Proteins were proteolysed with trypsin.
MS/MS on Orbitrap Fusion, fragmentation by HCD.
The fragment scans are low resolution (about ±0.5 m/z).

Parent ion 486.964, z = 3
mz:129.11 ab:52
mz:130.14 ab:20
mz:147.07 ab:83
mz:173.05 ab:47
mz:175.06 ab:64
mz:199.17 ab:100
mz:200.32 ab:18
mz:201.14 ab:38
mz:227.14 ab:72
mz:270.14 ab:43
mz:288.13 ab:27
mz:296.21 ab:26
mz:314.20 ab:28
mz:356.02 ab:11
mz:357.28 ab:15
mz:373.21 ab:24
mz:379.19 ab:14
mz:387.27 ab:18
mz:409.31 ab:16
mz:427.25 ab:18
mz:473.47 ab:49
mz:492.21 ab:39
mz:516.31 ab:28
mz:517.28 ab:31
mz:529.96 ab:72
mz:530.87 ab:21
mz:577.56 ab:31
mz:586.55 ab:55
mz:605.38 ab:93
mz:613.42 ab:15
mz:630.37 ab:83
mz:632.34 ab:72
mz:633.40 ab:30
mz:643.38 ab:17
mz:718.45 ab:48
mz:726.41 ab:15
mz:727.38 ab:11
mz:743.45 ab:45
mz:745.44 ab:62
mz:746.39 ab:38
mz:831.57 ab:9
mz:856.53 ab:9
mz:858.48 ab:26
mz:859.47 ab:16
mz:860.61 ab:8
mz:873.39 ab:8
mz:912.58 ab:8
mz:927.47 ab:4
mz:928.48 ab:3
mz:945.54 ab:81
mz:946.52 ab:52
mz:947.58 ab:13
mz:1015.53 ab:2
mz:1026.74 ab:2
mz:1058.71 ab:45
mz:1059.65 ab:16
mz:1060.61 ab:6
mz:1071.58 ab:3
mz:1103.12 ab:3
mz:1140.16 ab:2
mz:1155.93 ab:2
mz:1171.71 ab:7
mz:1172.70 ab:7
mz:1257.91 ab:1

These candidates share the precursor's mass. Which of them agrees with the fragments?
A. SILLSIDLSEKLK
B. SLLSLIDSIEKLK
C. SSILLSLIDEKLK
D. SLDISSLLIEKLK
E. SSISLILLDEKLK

Answer: C, SSILLSLIDEKLK.

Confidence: very high, 99%
Assigned peaks:
147.07 y1
945.54 y8
632.34 y5
529.96 y9^2+
175.06 b2
745.44 y6
586.55 y10^2+
129.11 y1-H2O
946.52 y8 isotope
473.47 y8^2+
1058.71 y9
270.14 b3-H2O
746.39 y6 isotope
517.28 y4
633.40 y5 isotope
288.13 b3
858.48 y7
373.21 y6^2+ or a4
643.38 y11^2+
1059.65 y9 isotope
859.47 y7 isotope
1171.71 y10
927.47 y8-H2O
1071.58 b10